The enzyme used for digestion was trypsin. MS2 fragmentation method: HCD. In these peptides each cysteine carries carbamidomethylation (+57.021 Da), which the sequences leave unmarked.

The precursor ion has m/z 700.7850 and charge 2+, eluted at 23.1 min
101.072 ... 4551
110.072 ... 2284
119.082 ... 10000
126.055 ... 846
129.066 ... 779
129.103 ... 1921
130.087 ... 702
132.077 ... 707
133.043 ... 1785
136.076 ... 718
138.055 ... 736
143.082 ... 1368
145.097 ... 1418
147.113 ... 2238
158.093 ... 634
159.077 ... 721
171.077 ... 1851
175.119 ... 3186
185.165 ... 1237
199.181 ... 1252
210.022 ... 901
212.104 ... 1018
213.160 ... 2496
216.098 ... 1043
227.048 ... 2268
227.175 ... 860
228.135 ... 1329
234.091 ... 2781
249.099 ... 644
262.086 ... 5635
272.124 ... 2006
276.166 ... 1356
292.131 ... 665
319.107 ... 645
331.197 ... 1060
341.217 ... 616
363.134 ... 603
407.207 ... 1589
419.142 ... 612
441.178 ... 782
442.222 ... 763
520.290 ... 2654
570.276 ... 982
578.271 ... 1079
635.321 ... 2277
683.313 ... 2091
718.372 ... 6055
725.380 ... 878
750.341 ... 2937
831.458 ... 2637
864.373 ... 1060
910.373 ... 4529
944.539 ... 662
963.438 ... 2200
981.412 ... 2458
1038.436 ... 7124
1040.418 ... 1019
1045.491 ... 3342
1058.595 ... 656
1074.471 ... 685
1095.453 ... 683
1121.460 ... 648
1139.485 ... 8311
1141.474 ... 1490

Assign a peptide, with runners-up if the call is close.
TCTGACDDLMTR
Estimated confidence: 99%
Not ruled out: none in contention

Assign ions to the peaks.
175.119 y_1, 276.166 y_2, 407.207 y_3, 520.290 y_4, 635.321 y_5, 750.341 y_6, 910.373 y_7, 981.412 y_8, 1038.436 y_9, 1139.485 y_10, 262.086 b_2, 363.134 b_3, 158.093 y_1-17, 1121.460 y_10-18, 234.091 a_2, 319.107 int CTG, 133.043 imm(C(cam))